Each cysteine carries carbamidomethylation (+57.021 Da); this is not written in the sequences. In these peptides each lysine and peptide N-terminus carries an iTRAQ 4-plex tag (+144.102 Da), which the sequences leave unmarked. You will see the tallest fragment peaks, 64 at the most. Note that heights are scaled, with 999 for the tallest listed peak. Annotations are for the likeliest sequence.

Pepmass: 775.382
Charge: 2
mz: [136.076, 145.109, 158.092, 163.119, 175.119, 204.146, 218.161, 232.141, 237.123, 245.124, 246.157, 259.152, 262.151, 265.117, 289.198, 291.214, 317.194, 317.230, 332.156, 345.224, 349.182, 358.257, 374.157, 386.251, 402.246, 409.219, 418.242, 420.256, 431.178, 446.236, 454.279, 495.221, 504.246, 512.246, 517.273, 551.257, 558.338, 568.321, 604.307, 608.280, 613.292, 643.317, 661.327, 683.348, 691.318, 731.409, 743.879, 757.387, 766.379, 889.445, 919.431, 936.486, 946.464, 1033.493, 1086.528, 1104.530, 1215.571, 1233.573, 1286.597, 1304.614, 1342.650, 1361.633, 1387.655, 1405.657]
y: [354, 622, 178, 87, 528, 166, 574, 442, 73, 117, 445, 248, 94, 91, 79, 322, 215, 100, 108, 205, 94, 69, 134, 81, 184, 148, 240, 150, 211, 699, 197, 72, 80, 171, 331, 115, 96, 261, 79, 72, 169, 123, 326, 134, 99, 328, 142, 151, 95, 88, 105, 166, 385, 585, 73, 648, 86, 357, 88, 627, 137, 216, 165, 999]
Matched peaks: {"y(1)": 175.119, "y(2)": 262.151, "y(3)": 349.182, "y(4)": 512.246, "y(5)": 613.292, "y(7)": 889.445, "y(8)": 946.464, "y(9)": 1033.493, "y(10)": 1104.530, "y(11)": 1233.573, "y(12)": 1304.614, "b(1)": 246.157, "b(2)": 317.194, "b(3)": 446.236, "b(4)": 517.273, "b(5)": 604.307, "b(6)": 661.327, "y(1)-NH3": 158.092, "y(2)-NH3": 245.124, "y(3)-NH3": 332.156, "y(4)-NH3": 495.221, "y(10)-H2O": 1086.528, "y(11)-H2O": 1215.571, "y(11)-H2O++": 608.280, "y(12)-H2O": 1286.597, "b(6)-H2O": 643.317, "a(1)": 218.161, "a(2)": 289.198, "a(3)": 418.242, "precursor-H2O++": 766.379, "int(YT-CO)": 237.123, "int(YT)": 265.117, "Y immonium": 136.076, "tag ion": 145.109}
Top hit: TAEASGLYTYSSR
ID confidence: 99%
Mods: only the fixed ones
Chemical formula: C64[13C]3H104N17[15N]O24
Explained intensity: 60%
Backbone bonds with an ion: 11 of 12
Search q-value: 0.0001
Precursor neutral mass: 1548.749 Da

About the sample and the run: The sample was sourced from Mus musculus. Sample conditions: material: sperm; itraq mix: Cmtm4 knockout and wild type. The protease here was trypsin. The instrument used was Q Exactive.